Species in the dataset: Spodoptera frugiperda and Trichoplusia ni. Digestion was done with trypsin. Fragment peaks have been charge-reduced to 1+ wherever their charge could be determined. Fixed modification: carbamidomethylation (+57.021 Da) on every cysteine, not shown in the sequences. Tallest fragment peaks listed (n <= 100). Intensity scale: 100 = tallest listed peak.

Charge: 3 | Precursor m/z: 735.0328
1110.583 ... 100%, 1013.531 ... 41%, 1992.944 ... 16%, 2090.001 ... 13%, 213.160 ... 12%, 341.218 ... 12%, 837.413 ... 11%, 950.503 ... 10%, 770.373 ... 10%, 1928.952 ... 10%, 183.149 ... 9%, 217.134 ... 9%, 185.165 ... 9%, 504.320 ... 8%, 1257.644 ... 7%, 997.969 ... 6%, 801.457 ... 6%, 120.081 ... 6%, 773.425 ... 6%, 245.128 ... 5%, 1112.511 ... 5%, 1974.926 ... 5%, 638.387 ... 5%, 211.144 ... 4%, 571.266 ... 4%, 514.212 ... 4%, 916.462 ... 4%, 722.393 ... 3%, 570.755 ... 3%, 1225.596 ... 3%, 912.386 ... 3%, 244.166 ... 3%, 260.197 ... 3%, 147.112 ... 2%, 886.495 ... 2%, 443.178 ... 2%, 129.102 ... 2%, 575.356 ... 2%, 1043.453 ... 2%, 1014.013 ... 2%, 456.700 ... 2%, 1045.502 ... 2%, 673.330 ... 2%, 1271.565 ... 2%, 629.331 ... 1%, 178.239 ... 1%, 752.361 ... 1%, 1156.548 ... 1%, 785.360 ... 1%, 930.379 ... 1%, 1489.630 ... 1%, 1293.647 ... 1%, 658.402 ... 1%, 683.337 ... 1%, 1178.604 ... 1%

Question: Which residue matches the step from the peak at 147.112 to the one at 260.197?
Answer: The residue mass of leucine or isoleucine (L/I) is 113.084, which matches the gap of 113.085.

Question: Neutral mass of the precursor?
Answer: 2202.077 Da, which is the difference m/z − 1.00728 multiplied by 3.

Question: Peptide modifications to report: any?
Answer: Yep: oxidation on M14.

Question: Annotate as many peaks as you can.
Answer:
147.11	y1
260.20	y2
504.32	y4
575.36	y5
722.39	y6
837.41	y7
950.50	y8
1178.60	y10
1293.65	y11
1992.94	y17
2090.00	y18
1045.50	y18²⁺
211.14	b2
570.76	b10²⁺
129.10	y1-H2O
773.43	y7-CH4SO
1928.95	y17-CH4SO
1974.93	y17-H2O
183.15	a2
443.18	internal-PSEE
120.08	immonium F

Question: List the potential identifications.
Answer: LPPSEEKEDDLLDM(ox)APFLK, confident

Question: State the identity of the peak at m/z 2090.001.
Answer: Assignment for m/z 2090.001: y18, i.e. the last 18 residues (PPSEEKEDDLLDMAPFLK), charge 1+.

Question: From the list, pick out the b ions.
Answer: b2 and b10.

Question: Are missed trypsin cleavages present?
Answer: The peptide has 1, after K7.

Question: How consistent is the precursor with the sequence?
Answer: Calculation gives m/z 735.0328, hence an error of 0.0 ppm.